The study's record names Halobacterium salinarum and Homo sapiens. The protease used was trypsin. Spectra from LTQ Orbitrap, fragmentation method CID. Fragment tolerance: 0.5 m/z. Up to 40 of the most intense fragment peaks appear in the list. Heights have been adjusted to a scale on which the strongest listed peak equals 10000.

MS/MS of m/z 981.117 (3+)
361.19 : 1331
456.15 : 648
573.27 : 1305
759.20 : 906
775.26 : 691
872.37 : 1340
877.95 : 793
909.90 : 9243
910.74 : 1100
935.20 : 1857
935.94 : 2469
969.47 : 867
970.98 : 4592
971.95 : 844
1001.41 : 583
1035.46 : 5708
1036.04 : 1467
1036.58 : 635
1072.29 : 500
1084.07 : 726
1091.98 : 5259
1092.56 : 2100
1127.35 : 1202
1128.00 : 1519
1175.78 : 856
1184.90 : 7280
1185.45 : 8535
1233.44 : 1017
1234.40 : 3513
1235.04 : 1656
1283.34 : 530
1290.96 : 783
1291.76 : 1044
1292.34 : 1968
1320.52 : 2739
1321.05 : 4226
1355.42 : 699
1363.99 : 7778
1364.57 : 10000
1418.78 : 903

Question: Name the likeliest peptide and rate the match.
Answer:
1) DVSGDVDALEADVAELSEHVDAIDDWR	confident

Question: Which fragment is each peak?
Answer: 361.19 [y2+], 775.26 [y6+], 877.95 [y15++], 935.20 [y16++], 970.98 [y17++], 1035.46 [y18++], 1091.98 [y19++], 1128.00 [y20++], 1185.45 [y21++], 1234.40 [y22++], 1292.34 [y23++], 1321.05 [y24++], 1364.57 [y25++], 909.90 [y25+++], 573.27 [b6+], 759.20 [b8+], 872.37 [b9+], 1001.41 [b10+], 1072.29 [b11+], 1084.07 [b21++], 1233.44 [b24++], 1290.96 [b25++], 456.15 [b5-H2O+]

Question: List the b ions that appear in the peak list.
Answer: b6, b8, b9, b10, b11, b21, b24 and b25.